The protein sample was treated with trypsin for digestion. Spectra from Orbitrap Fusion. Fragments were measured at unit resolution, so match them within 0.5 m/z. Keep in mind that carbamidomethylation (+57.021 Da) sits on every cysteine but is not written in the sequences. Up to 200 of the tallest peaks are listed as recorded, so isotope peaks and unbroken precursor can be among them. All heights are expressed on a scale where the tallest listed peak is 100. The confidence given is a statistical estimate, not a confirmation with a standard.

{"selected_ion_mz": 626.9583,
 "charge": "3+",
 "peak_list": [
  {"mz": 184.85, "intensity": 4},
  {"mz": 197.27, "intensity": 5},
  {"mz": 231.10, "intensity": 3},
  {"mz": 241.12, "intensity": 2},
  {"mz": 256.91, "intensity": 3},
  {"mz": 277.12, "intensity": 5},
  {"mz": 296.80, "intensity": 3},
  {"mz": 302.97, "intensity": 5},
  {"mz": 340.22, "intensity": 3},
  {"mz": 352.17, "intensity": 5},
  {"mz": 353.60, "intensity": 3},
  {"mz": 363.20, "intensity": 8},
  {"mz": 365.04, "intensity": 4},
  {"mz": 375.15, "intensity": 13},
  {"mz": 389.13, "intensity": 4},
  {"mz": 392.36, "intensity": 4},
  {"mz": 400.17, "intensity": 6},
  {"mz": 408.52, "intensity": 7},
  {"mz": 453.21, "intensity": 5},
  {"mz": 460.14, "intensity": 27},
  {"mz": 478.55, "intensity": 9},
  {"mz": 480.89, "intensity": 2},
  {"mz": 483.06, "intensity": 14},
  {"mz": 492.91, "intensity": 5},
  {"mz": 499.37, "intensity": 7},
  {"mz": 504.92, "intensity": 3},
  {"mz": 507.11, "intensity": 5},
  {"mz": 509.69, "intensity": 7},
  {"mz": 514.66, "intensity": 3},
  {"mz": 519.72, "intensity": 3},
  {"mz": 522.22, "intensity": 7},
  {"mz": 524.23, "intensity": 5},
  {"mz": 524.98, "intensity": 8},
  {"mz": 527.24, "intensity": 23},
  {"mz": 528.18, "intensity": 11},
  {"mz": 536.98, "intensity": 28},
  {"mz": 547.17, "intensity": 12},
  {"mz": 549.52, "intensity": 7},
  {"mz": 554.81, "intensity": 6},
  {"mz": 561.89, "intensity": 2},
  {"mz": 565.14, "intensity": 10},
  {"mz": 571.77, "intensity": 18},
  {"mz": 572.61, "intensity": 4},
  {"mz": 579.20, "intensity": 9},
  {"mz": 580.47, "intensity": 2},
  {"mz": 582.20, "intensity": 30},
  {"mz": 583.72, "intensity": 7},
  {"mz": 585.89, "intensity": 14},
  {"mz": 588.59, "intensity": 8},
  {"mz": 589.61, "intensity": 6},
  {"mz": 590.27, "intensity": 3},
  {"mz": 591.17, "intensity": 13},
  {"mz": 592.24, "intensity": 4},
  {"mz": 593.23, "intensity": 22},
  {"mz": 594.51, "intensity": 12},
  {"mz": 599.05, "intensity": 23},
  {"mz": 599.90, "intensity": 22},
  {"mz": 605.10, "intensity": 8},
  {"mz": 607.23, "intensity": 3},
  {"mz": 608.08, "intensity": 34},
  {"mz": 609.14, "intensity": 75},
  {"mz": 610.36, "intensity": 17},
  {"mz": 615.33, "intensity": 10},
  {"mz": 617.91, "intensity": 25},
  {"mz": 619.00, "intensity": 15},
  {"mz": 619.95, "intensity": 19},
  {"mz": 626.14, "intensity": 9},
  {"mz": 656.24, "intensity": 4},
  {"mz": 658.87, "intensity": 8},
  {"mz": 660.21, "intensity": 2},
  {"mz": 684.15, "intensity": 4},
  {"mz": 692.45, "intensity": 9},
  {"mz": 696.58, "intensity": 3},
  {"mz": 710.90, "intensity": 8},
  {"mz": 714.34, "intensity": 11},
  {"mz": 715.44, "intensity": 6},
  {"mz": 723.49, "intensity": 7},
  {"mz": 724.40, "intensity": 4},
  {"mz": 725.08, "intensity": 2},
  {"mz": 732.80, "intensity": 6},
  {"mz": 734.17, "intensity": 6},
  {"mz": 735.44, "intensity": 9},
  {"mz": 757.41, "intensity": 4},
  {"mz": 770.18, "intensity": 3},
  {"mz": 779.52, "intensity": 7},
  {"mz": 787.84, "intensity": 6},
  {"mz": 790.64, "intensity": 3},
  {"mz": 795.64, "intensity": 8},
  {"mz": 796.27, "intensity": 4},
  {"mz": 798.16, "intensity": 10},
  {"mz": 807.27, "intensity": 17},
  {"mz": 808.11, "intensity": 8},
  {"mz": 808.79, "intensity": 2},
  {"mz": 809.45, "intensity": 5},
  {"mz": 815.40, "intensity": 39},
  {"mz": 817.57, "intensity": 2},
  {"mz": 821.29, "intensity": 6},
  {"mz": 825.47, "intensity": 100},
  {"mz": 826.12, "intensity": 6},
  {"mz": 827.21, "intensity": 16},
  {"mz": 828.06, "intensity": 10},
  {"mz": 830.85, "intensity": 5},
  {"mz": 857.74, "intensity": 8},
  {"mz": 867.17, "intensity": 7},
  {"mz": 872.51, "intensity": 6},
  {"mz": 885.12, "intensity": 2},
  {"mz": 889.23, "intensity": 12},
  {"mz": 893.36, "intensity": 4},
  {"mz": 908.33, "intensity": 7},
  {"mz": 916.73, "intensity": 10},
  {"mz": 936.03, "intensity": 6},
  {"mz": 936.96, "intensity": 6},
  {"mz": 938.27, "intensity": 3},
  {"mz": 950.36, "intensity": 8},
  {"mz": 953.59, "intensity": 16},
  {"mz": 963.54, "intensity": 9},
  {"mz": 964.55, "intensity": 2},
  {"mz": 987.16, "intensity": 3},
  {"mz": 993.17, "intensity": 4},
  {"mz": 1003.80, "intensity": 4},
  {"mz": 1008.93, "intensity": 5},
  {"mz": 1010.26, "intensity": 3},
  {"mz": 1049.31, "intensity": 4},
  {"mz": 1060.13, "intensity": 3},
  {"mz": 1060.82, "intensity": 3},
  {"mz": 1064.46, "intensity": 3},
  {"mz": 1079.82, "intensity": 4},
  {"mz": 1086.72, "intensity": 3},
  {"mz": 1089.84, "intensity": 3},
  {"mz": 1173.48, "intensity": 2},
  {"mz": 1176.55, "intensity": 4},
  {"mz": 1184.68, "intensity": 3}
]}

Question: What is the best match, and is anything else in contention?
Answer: TKGEEFDEKPEEPSEK - 0.99

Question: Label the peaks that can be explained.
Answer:
363.20  y3
460.14  y4
527.24  b5-H2O
536.98  y9^2+
594.51  y10^2+
658.87  y11-H2O^2+
692.45  b6
807.27  b7
808.11  b7 isotope
815.40  y7
825.47  y14^2+
889.23  y15^2+
1064.46  b9

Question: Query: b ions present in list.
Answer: b6, b7 and b9.